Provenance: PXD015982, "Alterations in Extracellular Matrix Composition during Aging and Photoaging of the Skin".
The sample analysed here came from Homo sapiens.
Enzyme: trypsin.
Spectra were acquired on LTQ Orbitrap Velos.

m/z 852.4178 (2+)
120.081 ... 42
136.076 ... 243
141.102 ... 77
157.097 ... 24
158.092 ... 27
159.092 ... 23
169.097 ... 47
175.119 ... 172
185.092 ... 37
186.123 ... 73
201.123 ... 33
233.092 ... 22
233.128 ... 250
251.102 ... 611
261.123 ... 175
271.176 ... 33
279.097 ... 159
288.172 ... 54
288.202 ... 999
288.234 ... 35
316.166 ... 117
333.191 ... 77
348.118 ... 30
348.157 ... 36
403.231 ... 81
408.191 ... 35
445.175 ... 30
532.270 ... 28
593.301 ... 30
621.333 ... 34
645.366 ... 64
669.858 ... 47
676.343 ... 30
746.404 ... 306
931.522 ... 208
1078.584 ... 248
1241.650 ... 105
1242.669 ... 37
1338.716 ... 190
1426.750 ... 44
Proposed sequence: DYSPYFK[Carbamidomethyl]TIEDLR
Confidence: 0.90
Modifications: carbamidomethylation on K7 | Formula: C78H114N18O25 | Calculated monoisotopic mass: 1702.8203 Da | Mass error: +0.5 ppm | Intensity explained: 87% | Observed mass: 1702.821 Da | Stretches of unproven order: D1-Y2
Peak annotations: {"y1": 175.119, "y2": 288.202, "y3": 403.231, "y4": 532.270, "y5": 645.366, "y6": 746.404, "y7": 931.522, "y8": 1078.584, "y9": 1241.650, "y9++": 621.333, "y10": 1338.716, "y10++": 669.858, "b2": 279.097, "y1-NH3": 158.092, "y2-NH3": 271.176, "b3-H2O": 348.118, "b4-H2O": 445.175, "a2": 251.102, "int(SP-CO)": 157.097, "int(SP)": 185.092, "int(PY-CO)": 233.128, "int(PY)": 261.123, "int(FK[Carbamidomethyl])": 333.191, "int(YSP)": 348.157, "int(PYF)": 408.191, "imm F": 120.081, "imm Y": 136.076}